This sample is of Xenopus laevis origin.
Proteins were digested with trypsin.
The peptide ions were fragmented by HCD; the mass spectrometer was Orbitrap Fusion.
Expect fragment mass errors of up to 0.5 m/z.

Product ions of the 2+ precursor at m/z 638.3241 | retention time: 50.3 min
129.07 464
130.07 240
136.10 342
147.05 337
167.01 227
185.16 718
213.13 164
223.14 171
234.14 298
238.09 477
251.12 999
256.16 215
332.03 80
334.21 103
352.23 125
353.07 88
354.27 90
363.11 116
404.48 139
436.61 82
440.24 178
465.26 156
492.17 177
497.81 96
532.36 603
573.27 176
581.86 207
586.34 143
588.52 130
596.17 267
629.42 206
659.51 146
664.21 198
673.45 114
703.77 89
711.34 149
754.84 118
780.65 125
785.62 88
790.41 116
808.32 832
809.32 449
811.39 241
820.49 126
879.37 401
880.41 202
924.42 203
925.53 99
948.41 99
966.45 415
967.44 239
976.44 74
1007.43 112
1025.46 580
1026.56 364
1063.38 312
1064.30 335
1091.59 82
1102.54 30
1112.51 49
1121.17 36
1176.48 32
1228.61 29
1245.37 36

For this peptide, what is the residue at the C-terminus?
K, lysine.

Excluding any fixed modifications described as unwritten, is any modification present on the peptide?
Modifications to report: none.

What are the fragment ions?
808.32 [y7]; 185.16 [a2]; 532.36 [y10 2+]; 129.07 [y1-H2O]; 809.32 [y7 13C]; 966.45 [y9]; 879.37 [y8]; 147.05 [y1]; 1063.38 [y10]; 596.17 [y5]; 811.39 [b8]; 967.44 [y9 13C]; 629.42 [precursor-H2O 2+]; 880.41 [y8 13C]; 440.24 [a5 or y8 2+]; 213.13 [b2]; 465.26 [y4]; 711.34 [y6]; 948.41 [y9-H2O]; 1112.51 [b11-NH3]; 1176.48 [y11]

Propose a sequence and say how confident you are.
VLPSAPDMGNFK
ID confidence: almost certain, 99%